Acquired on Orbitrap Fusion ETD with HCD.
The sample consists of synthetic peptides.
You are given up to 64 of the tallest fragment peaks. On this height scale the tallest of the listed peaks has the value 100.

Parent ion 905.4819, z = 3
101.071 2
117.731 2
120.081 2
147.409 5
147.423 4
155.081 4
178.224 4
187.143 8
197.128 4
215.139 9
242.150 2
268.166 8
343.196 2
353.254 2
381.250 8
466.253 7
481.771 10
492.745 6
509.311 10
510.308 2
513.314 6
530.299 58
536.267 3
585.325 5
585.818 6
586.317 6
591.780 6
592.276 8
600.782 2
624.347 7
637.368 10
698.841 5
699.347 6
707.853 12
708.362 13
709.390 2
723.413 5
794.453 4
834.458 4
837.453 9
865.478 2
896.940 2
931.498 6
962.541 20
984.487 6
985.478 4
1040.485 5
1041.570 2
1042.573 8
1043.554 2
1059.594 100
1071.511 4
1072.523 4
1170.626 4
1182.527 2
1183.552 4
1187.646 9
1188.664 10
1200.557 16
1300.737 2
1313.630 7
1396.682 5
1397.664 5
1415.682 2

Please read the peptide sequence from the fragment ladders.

The 3+ precursor at m/z 905.4819 corresponds to a neutral mass of 2713.424 Da.

From a start of water plus a proton (19.018), the y ions read from the C-terminal end:
y? 624.347: +605.329 = an unresolved gap
y? 723.413: +99.066 = V
y? 794.453: +71.040 = A
y? 865.478: +71.025 = A
y? 962.541: +97.063 = P
y? 1059.594: +97.053 = P
y? 1187.646: +128.052 = Q
y? 1300.737: +113.091 = L/I
Last y ion to whole peptide (MH+): 1413.69 = an unresolved gap

Reading from the N-terminal end, the b series starts at a proton (1.007):
b2 155.081: +154.074 = possibly G + P (order not shown)
b3 268.166: +113.085 = L/I
b4 381.250: +113.084 = L/I
b5 509.311: +128.061 = Q
b6 637.368: +128.057 = Q
b8 837.453: +200.085 = possibly A + E (order not shown)
b9 984.487: +147.034 = M(+15.99)
b10 1071.511: +87.024 = S
b11 1200.557: +129.046 = E
b12 1313.630: +113.073 = L/I

The complement of y 1300.737 lies 101.07 from b 1313.630: T

Result: (154.074 Da)LLQQ(200.085 Da)M[+15.9949]SELTLQPPAAV(605.329 Da), incomplete where a mass is shown. L is written for L/I.

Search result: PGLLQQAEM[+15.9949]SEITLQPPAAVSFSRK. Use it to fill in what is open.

PG weighs 154.074, for the gap of 154.074.
AE weighs 200.080, for the gap of 200.085.
SFSRK weighs 605.329, for the gap of 605.329.
Peptide mass: 2713.411 Da (calculated).

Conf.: firm
Peak labels: 624.347 y(5), 723.413 y(6), 794.453 y(7), 865.478 y(8), 962.541 y(9), 481.771 y(9)^2, 1059.594 y(10), 530.299 y(10)^2, 1187.646 y(11), 1300.737 y(12), 155.081 b(2), 268.166 b(3), 381.250 b(4), 509.311 b(5), 637.368 b(6), 837.453 b(8), 984.487 b(9), 1071.511 b(10), 1200.557 b(11), 1313.630 b(12), 1041.570 y(10)-H2O, 1042.573 y(10)-NH3, 1170.626 y(11)-NH3, 585.325 y(11)-H2O^2, 585.818 y(11)-NH3^2, 1396.682 b(13)-H2O, 1397.664 b(13)-NH3, 353.254 a(4), 187.143 internal IT-CO, 197.128 internal IT-H2O, 215.139 internal IT, 242.150 internal LQ, 343.196 internal TLQ, 101.071 immonium Q, 120.081 immonium F, 510.308 b(5) iso1, 586.317 y(11)-NH3^2 iso1, 985.478 b(9) iso1, 1072.523 b(10) iso1, 1188.664 y(11) iso1